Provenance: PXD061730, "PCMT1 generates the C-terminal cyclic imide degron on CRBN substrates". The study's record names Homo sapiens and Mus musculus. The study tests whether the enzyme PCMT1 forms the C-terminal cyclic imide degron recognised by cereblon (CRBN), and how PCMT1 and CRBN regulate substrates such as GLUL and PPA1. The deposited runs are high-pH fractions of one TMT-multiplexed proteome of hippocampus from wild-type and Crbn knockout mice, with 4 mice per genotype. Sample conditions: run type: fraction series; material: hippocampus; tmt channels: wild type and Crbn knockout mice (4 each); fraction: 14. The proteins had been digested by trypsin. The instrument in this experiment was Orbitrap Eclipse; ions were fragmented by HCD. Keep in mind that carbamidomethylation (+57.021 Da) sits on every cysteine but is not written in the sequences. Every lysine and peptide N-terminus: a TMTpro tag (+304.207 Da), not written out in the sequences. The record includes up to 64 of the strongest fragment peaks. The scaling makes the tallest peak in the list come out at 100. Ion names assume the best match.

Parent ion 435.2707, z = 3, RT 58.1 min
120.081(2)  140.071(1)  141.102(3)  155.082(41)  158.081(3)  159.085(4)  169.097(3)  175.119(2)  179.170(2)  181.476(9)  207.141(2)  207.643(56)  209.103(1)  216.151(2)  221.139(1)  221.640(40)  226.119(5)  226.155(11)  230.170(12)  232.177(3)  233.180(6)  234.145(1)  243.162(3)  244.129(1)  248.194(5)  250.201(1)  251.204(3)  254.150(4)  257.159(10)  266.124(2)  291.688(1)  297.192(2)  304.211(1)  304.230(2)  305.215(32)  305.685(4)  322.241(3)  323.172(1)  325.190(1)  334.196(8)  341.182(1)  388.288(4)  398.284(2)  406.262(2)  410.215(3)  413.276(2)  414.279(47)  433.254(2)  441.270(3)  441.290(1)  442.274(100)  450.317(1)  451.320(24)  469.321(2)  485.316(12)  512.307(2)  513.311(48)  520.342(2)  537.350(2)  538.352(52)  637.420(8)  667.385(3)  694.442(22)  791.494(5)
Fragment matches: 451.320 = y(1), 538.352 = y(2), 637.420 = y(3), 694.442 = y(4), 791.494 = y(5), 442.274 = b(1), 221.640 = b(1)(2+), 513.311 = b(2), 257.159 = b(2)(2+), 305.685 = b(3)(2+), 667.385 = b(4), 334.196 = b(4)(2+), 520.342 = y(2)-H2O, 325.190 = b(4)-H2O(2+), 414.279 = a(1), 485.316 = a(2), 141.102 = int. AP-CO, 155.082 = int. PG, 169.097 = int. AP, 226.119 = int. APG, 244.129 = int. GVS, 254.150 = int. PGV, 341.182 = int. PGVS, 305.215 = intact tag
Suggested sequence: HAPGVSK
Conf.: 99%
PTMs: only the fixed ones
Precursor mass error: -0.2 ppm
Bonds covered: 6 of 6
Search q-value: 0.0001
Species: Mus musculus